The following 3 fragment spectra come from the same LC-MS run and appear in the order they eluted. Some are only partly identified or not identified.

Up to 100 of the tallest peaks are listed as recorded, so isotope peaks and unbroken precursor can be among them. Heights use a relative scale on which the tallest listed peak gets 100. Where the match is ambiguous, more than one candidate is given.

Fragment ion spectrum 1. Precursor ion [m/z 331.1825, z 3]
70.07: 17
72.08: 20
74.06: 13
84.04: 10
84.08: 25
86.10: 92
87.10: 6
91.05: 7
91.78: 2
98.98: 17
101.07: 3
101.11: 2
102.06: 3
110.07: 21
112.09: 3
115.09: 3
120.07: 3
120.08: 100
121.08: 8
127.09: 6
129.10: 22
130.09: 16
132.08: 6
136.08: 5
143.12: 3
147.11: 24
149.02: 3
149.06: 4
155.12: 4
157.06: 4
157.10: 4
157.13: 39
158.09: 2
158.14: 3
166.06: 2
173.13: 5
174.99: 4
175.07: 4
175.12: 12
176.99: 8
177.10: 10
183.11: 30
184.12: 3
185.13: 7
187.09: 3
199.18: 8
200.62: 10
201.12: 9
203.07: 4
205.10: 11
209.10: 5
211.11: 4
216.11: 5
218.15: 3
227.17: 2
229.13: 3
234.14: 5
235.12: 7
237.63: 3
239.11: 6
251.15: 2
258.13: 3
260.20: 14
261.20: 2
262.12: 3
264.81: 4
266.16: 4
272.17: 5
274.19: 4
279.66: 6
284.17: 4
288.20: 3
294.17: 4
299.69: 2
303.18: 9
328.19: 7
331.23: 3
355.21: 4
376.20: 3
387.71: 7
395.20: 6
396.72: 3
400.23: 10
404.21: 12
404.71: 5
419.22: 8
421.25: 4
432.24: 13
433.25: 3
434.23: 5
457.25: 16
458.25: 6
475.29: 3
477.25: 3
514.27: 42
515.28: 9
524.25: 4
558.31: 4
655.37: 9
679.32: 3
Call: no peptide assigned
A peptide near this m/z would explain some peaks: FGGPGAR, charge 2, m/z 331.17; its peaks: y1 175.12, b2 205.10, b3 262.12, y3 303.18, y4 400.23, y5 457.25, y6 514.27

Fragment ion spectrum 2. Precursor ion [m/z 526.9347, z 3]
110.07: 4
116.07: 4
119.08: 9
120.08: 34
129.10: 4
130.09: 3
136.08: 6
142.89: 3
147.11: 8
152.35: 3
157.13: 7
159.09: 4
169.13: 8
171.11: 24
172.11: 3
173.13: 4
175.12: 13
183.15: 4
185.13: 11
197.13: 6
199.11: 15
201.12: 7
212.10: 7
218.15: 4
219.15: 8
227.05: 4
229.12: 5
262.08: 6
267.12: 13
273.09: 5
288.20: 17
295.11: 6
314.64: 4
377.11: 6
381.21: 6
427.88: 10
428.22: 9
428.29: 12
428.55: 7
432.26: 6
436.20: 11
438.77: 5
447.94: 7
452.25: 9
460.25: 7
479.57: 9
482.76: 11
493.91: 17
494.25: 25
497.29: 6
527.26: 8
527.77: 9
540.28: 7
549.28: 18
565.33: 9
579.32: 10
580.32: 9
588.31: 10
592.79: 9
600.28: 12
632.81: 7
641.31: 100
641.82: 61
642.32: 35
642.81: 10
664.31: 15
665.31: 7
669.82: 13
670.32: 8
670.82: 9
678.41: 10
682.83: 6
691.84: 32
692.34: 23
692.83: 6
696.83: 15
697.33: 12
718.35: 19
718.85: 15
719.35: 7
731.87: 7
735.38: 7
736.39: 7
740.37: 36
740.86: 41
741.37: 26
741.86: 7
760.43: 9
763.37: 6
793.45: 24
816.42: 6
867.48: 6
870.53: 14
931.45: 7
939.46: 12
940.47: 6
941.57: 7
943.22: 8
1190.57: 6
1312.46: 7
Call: no peptide assigned

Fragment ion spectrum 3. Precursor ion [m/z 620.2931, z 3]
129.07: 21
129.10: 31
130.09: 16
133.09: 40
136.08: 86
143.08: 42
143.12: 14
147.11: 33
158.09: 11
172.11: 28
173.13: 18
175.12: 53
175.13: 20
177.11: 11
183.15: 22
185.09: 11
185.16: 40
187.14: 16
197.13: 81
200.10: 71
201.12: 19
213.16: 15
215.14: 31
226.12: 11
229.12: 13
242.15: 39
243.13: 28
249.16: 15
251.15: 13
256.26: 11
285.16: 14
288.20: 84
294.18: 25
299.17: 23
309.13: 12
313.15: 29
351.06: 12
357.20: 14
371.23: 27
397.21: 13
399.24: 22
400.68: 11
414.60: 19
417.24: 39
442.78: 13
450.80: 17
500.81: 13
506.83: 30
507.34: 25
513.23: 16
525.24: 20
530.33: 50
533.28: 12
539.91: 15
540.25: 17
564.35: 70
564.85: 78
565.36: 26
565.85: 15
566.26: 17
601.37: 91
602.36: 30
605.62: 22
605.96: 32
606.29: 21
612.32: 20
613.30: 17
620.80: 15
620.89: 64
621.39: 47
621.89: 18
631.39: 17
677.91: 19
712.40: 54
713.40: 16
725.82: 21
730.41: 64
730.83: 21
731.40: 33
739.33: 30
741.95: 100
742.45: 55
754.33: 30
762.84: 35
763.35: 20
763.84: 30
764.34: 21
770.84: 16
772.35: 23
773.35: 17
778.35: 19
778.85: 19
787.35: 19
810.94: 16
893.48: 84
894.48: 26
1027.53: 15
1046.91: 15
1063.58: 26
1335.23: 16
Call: no peptide assigned

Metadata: Source species: Mus musculus. Retinal proteomes of inherited retinal degeneration mouse models were compared with age- and sex-matched wild-type mice to find shared disease pathways and possible drug targets in retinitis pigmentosa. This set holds the rd10 cohort reared in darkness to postnatal day 28, then moved to cyclic light and sampled at postnatal day 38, with 6 rd10 and 6 wild-type retinas analysed by data-dependent acquisition. Conditions of this sample: material: retina; genotype: Pde6b rd10 homozygous; health: retinitis pigmentosa model; time: postnatal day 38; setting: dark rearing to postnatal day 28, then cyclic light rearing for 9 days; sex: female. The proteins had been digested by trypsin. Mass spectrometer Q Exactive, fragmentation HCD.